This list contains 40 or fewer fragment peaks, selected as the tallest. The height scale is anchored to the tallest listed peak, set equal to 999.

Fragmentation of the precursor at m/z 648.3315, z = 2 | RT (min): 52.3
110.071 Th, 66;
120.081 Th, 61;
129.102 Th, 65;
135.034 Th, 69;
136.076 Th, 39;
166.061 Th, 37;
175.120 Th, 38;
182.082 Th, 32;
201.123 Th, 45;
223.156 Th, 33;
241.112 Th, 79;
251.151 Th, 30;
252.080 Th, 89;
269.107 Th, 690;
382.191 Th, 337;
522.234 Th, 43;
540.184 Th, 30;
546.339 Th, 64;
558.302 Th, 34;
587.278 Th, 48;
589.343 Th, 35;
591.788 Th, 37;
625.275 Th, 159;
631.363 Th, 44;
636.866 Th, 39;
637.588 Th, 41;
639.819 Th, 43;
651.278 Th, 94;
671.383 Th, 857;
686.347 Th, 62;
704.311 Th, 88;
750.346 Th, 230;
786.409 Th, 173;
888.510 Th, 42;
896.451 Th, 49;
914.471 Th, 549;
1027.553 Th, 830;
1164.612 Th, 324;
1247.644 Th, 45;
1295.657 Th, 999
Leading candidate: MHIQDPASQRL
Estimated confidence: secure, 99%
Calculated monoisotopic mass: 1294.6452 Da; Precursor error: +2.5 ppm; Share of listed intensity explained: 78%; Protein match: NAD kinase (NADK, O95544); Residues: 88-98; Species: Homo sapiens; Measured neutral mass: 1294.648 Da
Ions assigned: H immonium = 110.071 | int HI-28 = 223.156 | a2 = 241.112 | int HI = 251.151 | b2 = 269.107 | b3 = 382.191 | b5 = 625.275 | p-17^2+ = 639.819 | y6 = 671.383 | y7 = 786.409 | y8-18 = 896.451 | y8 = 914.471 | y9 = 1027.553 | y10 = 1164.612 | p = 1295.657

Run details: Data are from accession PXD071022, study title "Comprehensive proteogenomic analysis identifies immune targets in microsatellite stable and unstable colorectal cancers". Sample: Homo sapiens. Experimental condition: material: primary tumor tissue (colon); clinical group: colorectal adenocarcinoma; extract: HLA class I peptides (W6/32 immunoprecipitation). Enzyme: none (no digestion step). For these measurements the instrument was Orbitrap Ascend.